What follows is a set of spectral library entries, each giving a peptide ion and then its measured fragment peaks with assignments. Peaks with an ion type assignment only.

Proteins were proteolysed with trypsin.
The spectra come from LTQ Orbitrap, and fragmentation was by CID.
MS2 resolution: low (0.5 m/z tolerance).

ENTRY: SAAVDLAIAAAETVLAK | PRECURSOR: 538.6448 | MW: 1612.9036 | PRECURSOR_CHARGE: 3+
ProductMz & INTENSITY & ion \\
218.34 & 200 & y2+ \\
329.35 & 140 & b4+ \\
331.34 & 375 & y3+ \\
406.71 & 694 & b9++ \\
430.44 & 444 & y4+ \\
437.39 & 196 & y9++ \\
442.32 & 383 & b10++ \\
477.75 & 508 & b11++ \\
531.48 & 323 & y5+ \\
610.38 & 241 & b7-H2O+ \\
628.46 & 549 & b7+ \\
642.40 & 579 & b14++ \\
660.48 & 616 & y6+ \\
699.02 & 804 & b15++ \\
725.47 & 246 & b16-H2O++ \\
728.50 & 353 & y15++ \\
731.62 & 999 & y7+ \\
734.52 & 427 & b16++ \\
741.40 & 422 & b8+ \\
802.61 & 532 & y8+ \\
812.54 & 404 & b9+ \\
873.60 & 251 & y9+ \\
Match confidence: 99%

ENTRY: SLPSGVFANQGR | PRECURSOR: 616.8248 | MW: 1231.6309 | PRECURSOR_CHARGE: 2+
ProductMz & INTENSITY & ion \\
474.30 & 33 & y4+ \\
507.80 & 33 & y10-H2O++ \\
516.89 & 999 & y10++ \\
523.30 & 23 & b6-H2O+ \\
541.32 & 27 & b6+ \\
545.29 & 38 & y5+ \\
692.62 & 100 & y6+ \\
1032.51 & 55 & y10+ \\
Match confidence: 99%